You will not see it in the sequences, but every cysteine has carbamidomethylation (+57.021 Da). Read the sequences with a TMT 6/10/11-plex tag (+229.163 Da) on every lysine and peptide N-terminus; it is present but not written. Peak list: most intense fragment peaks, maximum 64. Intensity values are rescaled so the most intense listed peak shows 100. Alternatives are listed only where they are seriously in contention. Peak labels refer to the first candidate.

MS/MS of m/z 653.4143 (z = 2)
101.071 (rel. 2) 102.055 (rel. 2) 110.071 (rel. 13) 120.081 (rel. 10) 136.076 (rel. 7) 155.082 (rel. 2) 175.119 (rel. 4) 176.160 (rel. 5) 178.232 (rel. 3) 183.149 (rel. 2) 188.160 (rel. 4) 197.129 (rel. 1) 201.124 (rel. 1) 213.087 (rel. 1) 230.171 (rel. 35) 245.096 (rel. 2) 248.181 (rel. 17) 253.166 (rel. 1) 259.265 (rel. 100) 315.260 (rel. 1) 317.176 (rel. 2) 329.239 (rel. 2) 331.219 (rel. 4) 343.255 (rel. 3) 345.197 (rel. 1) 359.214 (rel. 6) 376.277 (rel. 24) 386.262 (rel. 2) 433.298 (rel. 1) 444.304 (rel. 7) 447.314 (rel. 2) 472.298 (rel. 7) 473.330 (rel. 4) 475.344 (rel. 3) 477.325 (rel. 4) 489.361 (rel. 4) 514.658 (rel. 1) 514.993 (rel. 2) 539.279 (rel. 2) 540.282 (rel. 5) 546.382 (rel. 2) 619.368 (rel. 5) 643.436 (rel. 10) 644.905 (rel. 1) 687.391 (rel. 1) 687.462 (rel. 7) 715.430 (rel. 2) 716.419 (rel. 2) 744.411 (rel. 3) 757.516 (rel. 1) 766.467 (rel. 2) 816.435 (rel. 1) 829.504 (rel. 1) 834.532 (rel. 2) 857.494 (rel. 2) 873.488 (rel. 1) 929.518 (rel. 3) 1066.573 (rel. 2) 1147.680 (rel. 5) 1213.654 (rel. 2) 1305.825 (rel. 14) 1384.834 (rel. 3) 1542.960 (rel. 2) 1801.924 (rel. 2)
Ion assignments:
  376.277 y1
  477.325 y2
  687.462 y4
  834.532 y5
  359.214 b1
  472.298 b2
  619.368 b3
  716.419 b4
  829.504 b5
  331.219 a1
  444.304 a2
  644.905 precursor-NH3++
  1305.825 precursor
  102.055 imm(E)
  120.081 imm(F)
  230.171 tag ion
Suggested sequence: EIFPITK
Estimated probability: 0.99
Runners-up: nothing close
PTMs: only the fixed ones | Chemical formula: C57[13C]8H106N10[15N]2O15 | Calculated mass: 1304.8110 Da | Explained intensity: 35% | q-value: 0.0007 | Source protein: Polyamine aminopropyltransferase (speE, P70998) | Protein's organism: Bacillus subtilis | Order not shown by the fragments: none

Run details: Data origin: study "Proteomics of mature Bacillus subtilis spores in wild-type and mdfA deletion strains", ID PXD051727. The sample is from Bacillus subtilis PY79. Recorded for this sample: strain: PY79; material: mature spores; extract: high pH reversed-phase peptide fraction; fraction: 5. Proteins were subjected to digestion with trypsin. The mass spectrometer used for acquisition was Orbitrap Fusion.